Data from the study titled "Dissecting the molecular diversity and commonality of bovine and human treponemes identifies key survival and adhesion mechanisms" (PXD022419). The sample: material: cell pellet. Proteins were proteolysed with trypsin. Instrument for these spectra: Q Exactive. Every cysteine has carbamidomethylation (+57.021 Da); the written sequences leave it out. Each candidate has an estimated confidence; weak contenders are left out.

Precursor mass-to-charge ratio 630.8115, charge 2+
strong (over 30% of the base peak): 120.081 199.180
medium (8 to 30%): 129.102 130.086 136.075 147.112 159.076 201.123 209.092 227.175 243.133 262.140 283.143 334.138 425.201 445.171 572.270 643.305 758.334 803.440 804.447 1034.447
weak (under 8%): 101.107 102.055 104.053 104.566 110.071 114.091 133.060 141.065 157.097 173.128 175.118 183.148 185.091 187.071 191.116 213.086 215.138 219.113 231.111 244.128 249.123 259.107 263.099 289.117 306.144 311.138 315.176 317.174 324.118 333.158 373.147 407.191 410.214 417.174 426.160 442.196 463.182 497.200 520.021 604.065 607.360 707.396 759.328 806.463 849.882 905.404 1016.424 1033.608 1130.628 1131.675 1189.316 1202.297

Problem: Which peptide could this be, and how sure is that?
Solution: LIEFN[Deamidated]AFYDK - 0.99

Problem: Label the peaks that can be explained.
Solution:
imm K	101.107
imm E	102.055
imm F	120.081
y1-H2O	129.102
y1-NH3	130.086
imm Y	136.075
y1	147.112
internal N[Deamidated]A-CO	159.076
internal N[Deamidated]A	187.071
internal AF-CO	191.116
a2	199.180
internal IE-CO	215.138
internal AF	219.113
b2	227.175
internal IE	243.133
y2-H2O	244.128
y2	262.140
internal FY-CO	283.143
internal FY	311.138
internal FN[Deamidated]A	334.138
y3-H2O	407.191
y3	425.201
internal EFN[Deamidated]A	463.182
internal N[Deamidated]AFY	497.200
y4	572.270
y5	643.305
y6	758.334
y7	905.404
y8	1034.447

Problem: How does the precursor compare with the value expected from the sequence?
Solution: That is an error of +0.8 ppm, since the calculated m/z is 630.8110.

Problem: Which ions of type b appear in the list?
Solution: b2.

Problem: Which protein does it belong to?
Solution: Solute-binding protein family 5 domain-containing protein (HMPREF9195_01701, A0AA87NNS8, Treponema medium), residues 481 to 490.

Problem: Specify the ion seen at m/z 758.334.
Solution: What appears at m/z 758.334 is y6, namely the last 6 residues (NAFYDK), charge 1+.